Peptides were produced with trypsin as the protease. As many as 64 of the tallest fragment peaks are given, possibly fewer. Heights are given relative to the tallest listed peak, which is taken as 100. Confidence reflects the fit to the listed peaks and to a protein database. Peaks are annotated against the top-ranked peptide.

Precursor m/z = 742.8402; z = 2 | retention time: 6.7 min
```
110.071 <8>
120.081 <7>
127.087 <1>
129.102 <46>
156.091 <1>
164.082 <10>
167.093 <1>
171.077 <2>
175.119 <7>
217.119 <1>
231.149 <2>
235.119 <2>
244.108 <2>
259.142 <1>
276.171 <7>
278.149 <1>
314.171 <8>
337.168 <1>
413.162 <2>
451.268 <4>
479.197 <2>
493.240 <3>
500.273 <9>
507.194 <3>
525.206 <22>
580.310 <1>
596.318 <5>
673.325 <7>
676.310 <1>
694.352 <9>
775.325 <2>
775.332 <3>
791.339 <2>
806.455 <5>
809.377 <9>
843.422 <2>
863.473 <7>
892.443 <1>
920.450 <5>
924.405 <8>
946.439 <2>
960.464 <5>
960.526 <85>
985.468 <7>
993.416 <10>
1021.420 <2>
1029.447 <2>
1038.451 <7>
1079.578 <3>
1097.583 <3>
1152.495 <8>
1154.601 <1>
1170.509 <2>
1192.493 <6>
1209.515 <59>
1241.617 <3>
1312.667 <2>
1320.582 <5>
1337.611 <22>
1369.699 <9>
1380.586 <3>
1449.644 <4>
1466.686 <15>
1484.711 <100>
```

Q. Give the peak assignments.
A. 175.119 y1 | 451.268 y3 | 580.310 y4 | 694.352 y5 | 809.377 y6 | 924.405 y7 | 1038.451 y8 | 1152.495 y9 | 1209.515 y10 | 1337.611 y11 | 276.171 b2 | 676.310 b6 | 791.339 b7 | 1021.420 y8-17 | 1192.493 y10-17 | 1320.582 y11-17 | 259.142 b2-17 | 120.081 Imm-F

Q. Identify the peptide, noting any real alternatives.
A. FKGNNDDNEYLR
Certainty: very high, 99%
Competing matches: none close

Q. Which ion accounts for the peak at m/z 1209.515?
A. That's y10 at m/z 1209.515, in other words the last 10 residues (GNNDDNEYLR), charge 1+.

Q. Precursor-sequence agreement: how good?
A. The calculated m/z equals 742.8419; accordingly, the error equals -2.2 ppm.

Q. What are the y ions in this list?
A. y1, y3, y4, y5, y6, y7, y8, y9, y10 and y11.